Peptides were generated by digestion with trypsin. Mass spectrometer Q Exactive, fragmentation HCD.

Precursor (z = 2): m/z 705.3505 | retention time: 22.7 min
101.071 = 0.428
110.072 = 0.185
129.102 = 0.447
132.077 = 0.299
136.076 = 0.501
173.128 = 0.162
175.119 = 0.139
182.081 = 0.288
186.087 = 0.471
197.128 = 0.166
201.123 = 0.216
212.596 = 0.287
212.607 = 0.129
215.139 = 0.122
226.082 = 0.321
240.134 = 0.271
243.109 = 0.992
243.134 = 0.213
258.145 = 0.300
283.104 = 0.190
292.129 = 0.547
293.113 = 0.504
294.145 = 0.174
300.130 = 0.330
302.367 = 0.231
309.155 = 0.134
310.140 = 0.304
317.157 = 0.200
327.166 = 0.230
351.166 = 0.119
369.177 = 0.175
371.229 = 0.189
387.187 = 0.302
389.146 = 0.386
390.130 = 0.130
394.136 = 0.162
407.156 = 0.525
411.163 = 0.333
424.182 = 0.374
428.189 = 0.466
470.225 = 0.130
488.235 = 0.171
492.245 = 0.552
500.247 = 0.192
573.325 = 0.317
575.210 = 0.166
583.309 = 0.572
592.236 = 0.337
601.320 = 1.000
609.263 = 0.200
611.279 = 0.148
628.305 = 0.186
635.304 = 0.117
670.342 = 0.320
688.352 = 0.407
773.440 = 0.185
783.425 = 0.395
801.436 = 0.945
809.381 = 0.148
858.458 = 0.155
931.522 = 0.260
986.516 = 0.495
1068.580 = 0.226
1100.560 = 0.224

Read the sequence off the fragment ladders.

For the precursor at m/z 705.3505 in charge state 2+, the neutral mass is 1408.686 Da.

Series: y; read from: C-terminus; start: water plus a proton (19.018):
y1 182.081: +163.063 = Y
y2 310.140: +128.059 = Q
y3 424.182: +114.042 = N
y5 609.263: +185.081 = possibly A + N, or G + Q
y7 809.381: +200.118 = possibly L/I + S, or T + V
The last y ion falls 600.31 short of MH+, which corresponds to residues not identified by this step

In the b series, reading runs from the N-terminus and begins at a proton (1.007):
b2 258.145: +257.138 = possibly E + K, or R + T
b3 387.187: +129.042 = E
b4 488.235: +101.048 = T
b5 601.320: +113.085 = L/I
b6 688.352: +87.032 = S
b7 801.436: +113.084 = L/I
b8 858.458: +57.022 = G
b9 986.516: +128.058 = Q
b10 1100.560: +114.044 = N
Whole peptide (MH+, less water) minus the last b ion: 291.12 = possibly Q + Y

From these steps alone: (257.138 Da)ETLSLGQNQY. Any L could be I.

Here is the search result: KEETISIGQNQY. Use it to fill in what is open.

257.138 Da is KE, whose residues add up to 257.138.
Whole peptide: calculated 1408.683 Da, measured 1408.686.

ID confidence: 99%
Assigned peaks: imm Q = 101.071, imm Y = 136.076, internal IS-CO = 173.128, y1 = 182.081, internal GQ = 186.087, internal TI-H2O = 197.128, internal IS = 201.123, internal TI = 215.139, b2-H2O = 240.134, internal QN = 243.109, b2 = 258.145, y2-H2O = 292.129, y2-NH3 = 293.113, internal GQN = 300.130, y2 = 310.140, b3-H2O = 369.177, internal ISIG = 371.229, b3 = 387.187, y3-NH3 = 407.156, y3 = 424.182, internal GQNQ = 428.189, b4-H2O = 470.225, b4 = 488.235, a5 = 573.325, b5-H2O = 583.309, y5-NH3 = 592.236, b5 = 601.320, y5 = 609.263, b6-H2O = 670.342, b6 = 688.352, a7 = 773.440, b7-H2O = 783.425, b7 = 801.436, y7 = 809.381, b8 = 858.458, b9 = 986.516, b10 = 1100.560